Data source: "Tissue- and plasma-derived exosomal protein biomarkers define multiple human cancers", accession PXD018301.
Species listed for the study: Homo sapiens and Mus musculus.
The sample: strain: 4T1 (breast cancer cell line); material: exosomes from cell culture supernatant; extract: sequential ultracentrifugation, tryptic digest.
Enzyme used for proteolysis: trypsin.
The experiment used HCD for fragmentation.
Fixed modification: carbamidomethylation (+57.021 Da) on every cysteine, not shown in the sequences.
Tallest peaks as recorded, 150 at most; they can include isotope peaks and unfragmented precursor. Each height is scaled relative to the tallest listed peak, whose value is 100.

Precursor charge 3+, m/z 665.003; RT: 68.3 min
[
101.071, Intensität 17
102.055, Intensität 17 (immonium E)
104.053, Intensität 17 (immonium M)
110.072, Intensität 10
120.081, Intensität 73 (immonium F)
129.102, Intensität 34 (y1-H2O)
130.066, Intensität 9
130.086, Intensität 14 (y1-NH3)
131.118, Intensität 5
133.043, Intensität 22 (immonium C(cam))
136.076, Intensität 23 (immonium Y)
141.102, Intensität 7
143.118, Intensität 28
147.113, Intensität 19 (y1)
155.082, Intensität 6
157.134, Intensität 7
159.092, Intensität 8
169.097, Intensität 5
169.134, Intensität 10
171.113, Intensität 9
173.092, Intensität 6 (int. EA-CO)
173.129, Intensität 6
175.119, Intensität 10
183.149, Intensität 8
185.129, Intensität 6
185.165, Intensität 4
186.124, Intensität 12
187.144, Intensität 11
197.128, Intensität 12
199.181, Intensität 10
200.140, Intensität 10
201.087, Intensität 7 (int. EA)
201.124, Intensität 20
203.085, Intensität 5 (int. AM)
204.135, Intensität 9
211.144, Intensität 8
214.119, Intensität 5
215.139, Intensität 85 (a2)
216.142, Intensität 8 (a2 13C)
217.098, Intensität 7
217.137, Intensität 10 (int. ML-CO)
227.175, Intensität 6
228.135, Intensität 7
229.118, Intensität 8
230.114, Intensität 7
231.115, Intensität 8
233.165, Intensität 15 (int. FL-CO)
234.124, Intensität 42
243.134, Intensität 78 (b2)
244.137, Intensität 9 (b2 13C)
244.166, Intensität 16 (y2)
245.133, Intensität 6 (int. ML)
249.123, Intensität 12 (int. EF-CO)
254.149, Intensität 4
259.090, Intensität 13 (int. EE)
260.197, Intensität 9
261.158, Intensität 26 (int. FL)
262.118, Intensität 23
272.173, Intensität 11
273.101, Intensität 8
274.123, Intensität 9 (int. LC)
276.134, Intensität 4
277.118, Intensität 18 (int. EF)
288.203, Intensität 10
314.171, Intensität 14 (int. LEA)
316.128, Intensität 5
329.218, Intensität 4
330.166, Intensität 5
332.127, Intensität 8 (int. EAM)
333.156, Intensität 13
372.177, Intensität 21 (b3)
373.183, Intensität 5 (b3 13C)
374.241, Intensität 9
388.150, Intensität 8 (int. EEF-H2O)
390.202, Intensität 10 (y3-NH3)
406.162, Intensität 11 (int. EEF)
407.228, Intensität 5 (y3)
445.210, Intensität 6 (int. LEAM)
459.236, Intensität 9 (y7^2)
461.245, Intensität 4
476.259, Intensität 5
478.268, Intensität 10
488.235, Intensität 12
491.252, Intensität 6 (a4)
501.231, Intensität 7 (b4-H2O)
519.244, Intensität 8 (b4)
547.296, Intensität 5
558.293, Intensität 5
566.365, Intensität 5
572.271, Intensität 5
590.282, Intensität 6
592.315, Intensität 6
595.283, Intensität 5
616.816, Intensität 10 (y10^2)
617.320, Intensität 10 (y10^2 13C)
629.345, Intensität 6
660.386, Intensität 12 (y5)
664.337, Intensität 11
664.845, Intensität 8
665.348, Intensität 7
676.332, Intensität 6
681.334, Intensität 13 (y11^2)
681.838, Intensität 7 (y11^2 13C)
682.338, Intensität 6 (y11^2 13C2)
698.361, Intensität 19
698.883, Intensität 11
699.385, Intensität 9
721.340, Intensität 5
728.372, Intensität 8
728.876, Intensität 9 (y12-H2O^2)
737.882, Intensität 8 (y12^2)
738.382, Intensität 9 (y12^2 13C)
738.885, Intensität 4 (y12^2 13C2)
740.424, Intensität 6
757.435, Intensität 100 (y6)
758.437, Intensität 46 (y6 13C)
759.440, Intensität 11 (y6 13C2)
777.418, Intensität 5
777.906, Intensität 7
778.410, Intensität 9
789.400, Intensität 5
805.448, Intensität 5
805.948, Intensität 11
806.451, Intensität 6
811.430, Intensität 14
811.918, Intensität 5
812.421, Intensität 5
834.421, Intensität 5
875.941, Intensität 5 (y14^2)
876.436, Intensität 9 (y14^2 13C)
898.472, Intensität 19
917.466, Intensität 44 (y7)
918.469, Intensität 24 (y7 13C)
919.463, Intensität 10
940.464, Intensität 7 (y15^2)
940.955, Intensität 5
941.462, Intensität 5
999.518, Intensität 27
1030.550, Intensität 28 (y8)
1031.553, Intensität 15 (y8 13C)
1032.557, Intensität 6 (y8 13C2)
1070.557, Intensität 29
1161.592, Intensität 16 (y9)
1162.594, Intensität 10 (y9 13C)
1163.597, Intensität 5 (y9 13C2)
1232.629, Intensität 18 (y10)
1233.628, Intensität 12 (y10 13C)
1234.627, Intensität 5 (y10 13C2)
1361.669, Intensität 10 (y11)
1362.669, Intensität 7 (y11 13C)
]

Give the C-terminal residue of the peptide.
Lysine, i.e. K.

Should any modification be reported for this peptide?
No.

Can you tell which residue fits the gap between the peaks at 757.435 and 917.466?
The gap equals 160.031 and corresponds to cysteine (C) with carbamidomethylation, which has a residue mass of 160.031.

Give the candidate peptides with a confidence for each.
IEEFLEAMLCPPRYPK, high, 99%